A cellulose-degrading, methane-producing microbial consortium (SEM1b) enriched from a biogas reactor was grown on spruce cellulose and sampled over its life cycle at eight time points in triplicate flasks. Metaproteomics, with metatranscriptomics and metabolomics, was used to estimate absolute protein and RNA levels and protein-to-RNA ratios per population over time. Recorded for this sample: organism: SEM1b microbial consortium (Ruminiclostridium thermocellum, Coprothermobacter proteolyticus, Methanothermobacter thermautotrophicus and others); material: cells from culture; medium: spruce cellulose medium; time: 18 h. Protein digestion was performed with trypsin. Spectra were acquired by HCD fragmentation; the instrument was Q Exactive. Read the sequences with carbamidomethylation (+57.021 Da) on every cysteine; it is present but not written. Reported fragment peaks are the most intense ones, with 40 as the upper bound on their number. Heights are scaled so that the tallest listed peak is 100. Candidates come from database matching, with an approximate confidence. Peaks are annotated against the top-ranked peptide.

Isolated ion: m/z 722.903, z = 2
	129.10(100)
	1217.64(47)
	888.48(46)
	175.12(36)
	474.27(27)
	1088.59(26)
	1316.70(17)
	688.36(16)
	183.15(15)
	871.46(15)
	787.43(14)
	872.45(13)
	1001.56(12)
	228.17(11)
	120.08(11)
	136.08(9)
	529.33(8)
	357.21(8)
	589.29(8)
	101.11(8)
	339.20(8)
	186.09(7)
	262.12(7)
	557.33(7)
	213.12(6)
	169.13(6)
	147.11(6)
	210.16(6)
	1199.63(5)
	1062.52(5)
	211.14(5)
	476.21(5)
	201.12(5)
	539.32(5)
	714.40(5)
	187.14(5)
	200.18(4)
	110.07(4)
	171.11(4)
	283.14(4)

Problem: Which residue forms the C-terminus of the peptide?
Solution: Arginine, written R.

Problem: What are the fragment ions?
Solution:
175.12: y1+
474.27: y4+
589.29: y5+
688.36: y6+
787.43: y7+
888.48: y8+
1001.56: y9+
1088.59: y10+
1217.64: y11+
1316.70: y12+
228.17: b2+
357.21: b3+
557.33: b5+
1199.63: y11-H2O+
210.16: b2-H2O+
211.14: b2-NH3+
339.20: b3-H2O+
539.32: b5-H2O+
101.11: a1+
200.18: a2+
529.33: a5+
714.40: prec-NH3++
201.12: SI internal

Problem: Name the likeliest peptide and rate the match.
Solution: KVESITVVDLADR
Assignment confidence: near certain
Alternatives: none in contention

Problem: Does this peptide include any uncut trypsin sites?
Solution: Missed cleavages: 1; C-terminal to K1.

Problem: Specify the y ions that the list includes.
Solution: y1, y4, y5, y6, y7, y8, y9, y10, y11 and y12.

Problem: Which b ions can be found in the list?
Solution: b2, b3 and b5.